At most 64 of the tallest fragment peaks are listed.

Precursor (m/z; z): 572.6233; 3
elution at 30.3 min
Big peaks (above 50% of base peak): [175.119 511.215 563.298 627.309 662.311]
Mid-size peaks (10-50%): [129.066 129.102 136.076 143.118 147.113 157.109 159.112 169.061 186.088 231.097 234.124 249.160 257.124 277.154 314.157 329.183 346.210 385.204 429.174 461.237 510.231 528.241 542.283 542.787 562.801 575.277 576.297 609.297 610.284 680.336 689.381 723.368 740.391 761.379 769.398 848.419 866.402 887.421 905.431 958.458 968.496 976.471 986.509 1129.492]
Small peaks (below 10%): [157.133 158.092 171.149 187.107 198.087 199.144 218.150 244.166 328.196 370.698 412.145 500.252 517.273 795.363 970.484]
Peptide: QGENVVIAGSVSNDQAK, probability 99%
Chemical formula: C70H118N22O28 | Precursor error: -0.3 ppm | Explained intensity: 54% | Bond coverage: 14 of 16 | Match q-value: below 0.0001 | Protein: Anti-oxydant protein, AhpC/TSA family (FRAAL0302, Q0RTW8) | Measured neutral mass: 1714.848 Da | Order not shown by the fragments: Q1-G2, E3-N4
Peak annotations: y6 at 662.31, b5-NH3 at 511.22, b6 at 627.31, y9 at 905.43, b5 at 528.24, y10 at 976.47, b2 at 186.09, b7 at 740.39, b6-NH3 at 610.28, y7 at 761.38, y5 at 575.28, b5-H2O at 510.23, b2-NH3 at 169.06, b6-H2O at 609.30, y10-H2O at 958.46, y1-H2O at 129.10, y8 at 848.42, y4 at 461.24, y3 at 346.21, y9-H2O at 887.42, int. SV-CO at 159.11, y3-NH3 at 329.18, b4 at 429.17, b7-NH3 at 723.37, int. AG at 129.07, y1 at 147.11, b4-NH3 at 412.15, a2 at 158.09, y2 at 218.15, int. VV at 199.14, int. VV-CO at 171.15, y3-H2O at 328.20, int. SV at 187.11
Apparently also in the isolation window: LYADYAAEAR [z=2] - y1 at 175.12, b2 at 277.15, y5 at 517.27, y6 at 680.34, y7 at 795.36, y8 at 866.40

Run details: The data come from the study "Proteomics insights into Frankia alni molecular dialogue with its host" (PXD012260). Source species: Frankia alni ACN14a. Proteomic profiling of the nitrogen-fixing actinobacterium Frankia alni ACN14a to define proteins involved in its molecular dialogue with its actinorhizal plant host. Sample conditions: strain: ACN14a. The protease here was trypsin. Data were collected on Q Exactive.